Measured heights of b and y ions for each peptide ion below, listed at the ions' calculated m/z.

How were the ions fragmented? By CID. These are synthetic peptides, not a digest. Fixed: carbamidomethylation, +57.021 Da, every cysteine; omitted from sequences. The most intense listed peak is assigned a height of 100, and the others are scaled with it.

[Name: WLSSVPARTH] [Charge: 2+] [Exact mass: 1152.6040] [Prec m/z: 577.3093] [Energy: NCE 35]
# peak_mz,I,Ion
257.124,3,y2
291.161,4,y5++
300.171,20,b2
340.696,2,y6++
384.212,2,y7++
387.203,15,b3
413.226,5,y3
427.728,26,y8++
474.235,8,b4
484.263,13,y4
484.270,13,y9++
499.775,2,b9++
573.303,1,b5
581.315,6,y5
670.356,1,b6
680.384,22,y6
741.393,1,b7
767.416,20,y7
854.448,100,y8
897.494,4,b8
967.532,3,y9
998.542,8,b9

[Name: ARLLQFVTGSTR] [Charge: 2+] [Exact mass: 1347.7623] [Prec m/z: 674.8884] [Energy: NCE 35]
# peak_mz,I,Ion
228.146,21,b2
276.167,7,y2
341.230,7,b3
363.199,5,y3
365.224,2,b6++
384.206,2,y7++
414.758,3,b7++
420.220,29,y4
448.235,3,y8++
454.314,13,b4
465.282,3,b8++
521.268,58,y5
537.309,4,b10++
561.319,10,y10++
582.372,38,b5
620.336,56,y6
639.370,15,y11++
729.441,28,b6
767.405,100,y7
828.509,72,b7
895.463,91,y8
929.557,32,b8
986.578,28,b9
1008.547,62,y9
1073.610,28,b10
1121.631,88,y10
1174.658,32,b11

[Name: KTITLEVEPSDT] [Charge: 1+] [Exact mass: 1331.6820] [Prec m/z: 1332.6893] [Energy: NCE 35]
# peak_mz,I,Ion
419.177,2,y4
444.282,1,b4
548.220,1,y5
557.366,4,b5
647.288,1,y6
686.408,13,b6
776.331,1,y7
785.477,26,b7
889.415,1,y8
914.519,100,b8
990.463,1,y9
1011.572,4,b9
1098.604,5,b10
1103.547,1,y10
1204.594,1,y11
1213.631,48,b11

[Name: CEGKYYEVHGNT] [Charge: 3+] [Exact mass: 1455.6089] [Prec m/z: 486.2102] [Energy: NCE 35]
# peak_mz,I,Ion
214.598,1,y4++
234.108,1,y2
238.102,1,b4++
264.132,1,y5++
290.081,10,b2
291.130,3,y3
319.634,1,b5++
347.102,1,b3
401.165,13,b6++
410.185,4,y7++
428.189,5,y4
465.687,87,b7++
515.221,2,b8++
527.257,7,y5
584.275,52,y10++
612.261,9,b10++
638.260,5,b5
648.796,4,y11++
656.300,11,y6
669.283,100,b11++
801.324,1,b6
819.363,2,y7
930.366,1,b7
982.427,1,y8
1029.435,2,b8
1166.494,1,b9

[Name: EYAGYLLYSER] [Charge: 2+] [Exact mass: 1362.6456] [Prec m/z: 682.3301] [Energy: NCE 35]
# peak_mz,I,Ion
293.113,6,b2
304.162,8,y2
334.174,2,y5++
364.150,4,b3
391.194,50,y3
421.172,3,b4
472.248,2,y7++
500.759,1,y8++
536.277,14,y9++
554.257,100,y4
584.235,18,b5
617.809,1,y10++
667.341,63,y5
697.319,11,b6
780.425,78,y6
810.403,22,b7
943.488,13,y7
973.467,14,b8
1000.510,27,y8
1060.499,3,b9
1071.547,23,y9
1189.541,2,b10

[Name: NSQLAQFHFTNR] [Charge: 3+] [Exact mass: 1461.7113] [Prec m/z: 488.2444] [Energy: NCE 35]
# peak_mz,I,Ion
145.085,1,y2++
175.119,1,y1
202.082,8,b2
269.143,1,y4++
289.162,1,y2
330.141,7,b3
337.672,3,y5++
390.210,2,y3
411.206,9,y6++
443.225,8,b4
463.728,1,b8++
475.236,11,y7++
510.754,80,y8++
514.262,2,b5
537.262,5,b9++
537.278,5,y4
567.296,100,y9++
587.786,1,b10++
631.325,84,y10++
642.321,1,b6
644.807,1,b11++
674.841,10,y11++
789.389,1,b7
821.405,1,y6
926.448,1,b8
949.464,1,y7
1020.501,1,y8
1133.585,1,y9

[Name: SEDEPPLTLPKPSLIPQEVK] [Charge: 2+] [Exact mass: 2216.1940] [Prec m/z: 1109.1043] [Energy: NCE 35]
# peak_mz,I,Ion
332.109,1,b3
375.224,1,y3
461.151,1,b4
503.282,1,y4
558.204,1,b5
569.845,1,y10++
600.335,40,y5
604.314,1,b11++
618.372,1,y11++
655.257,1,b6
674.914,1,y12++
696.356,1,b13++
713.419,3,y6
725.437,1,y13++
752.898,1,b14++
768.341,3,b7
781.979,1,y14++
809.440,1,b15++
826.503,1,y7
857.967,1,b16++
869.389,8,b8
879.032,100,y16++
913.535,1,y8
921.996,1,b17++
982.473,17,b9
986.517,2,b18++
1001.067,8,y18++
1010.588,17,y9
1036.052,3,b19++
1065.588,1,y19++
1079.526,1,b10
1138.683,2,y10
1207.620,1,b11
1235.736,58,y11
1304.673,1,b12
1348.820,20,y12
1391.705,1,b13
1449.868,10,y13
1504.789,2,b14
1562.952,1,y14
1617.873,25,b15
1660.004,6,y15
1714.926,1,b16
1757.057,2,y16
1842.985,1,b17
1972.027,2,b18

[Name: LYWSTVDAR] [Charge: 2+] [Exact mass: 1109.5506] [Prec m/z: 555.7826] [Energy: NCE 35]
# peak_mz,I,Ion
175.119,1,y1
246.156,12,y2
277.155,31,b2
324.669,1,y6++
361.183,11,y3
417.709,23,y7++
460.251,15,y4
463.234,15,b3
499.241,5,y8++
550.266,3,b4
561.299,8,y5
648.331,30,y6
651.314,4,b5
750.382,5,b6
834.410,100,y7
865.409,8,b7
936.446,1,b8
997.474,2,y8

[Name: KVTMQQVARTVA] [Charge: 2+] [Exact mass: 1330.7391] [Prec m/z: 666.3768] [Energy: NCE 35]
# peak_mz,I,Ion
228.171,3,b2
290.171,1,y3
329.218,2,b3
372.722,1,y7++
408.226,1,b7++
436.751,1,y8++
443.744,1,b8++
446.272,6,y4
460.259,2,b4
502.271,1,y9++
517.309,9,y5
521.795,11,b9++
572.319,13,b10++
588.317,3,b5
602.329,3,y11++
616.378,7,y6
621.853,100,b11++
716.376,2,b6
744.436,6,y7
815.444,6,b7
872.495,10,y8
886.482,4,b8
1003.535,7,y9
1042.583,2,b9
1104.583,22,y10
1143.630,1,b10
1203.651,8,y11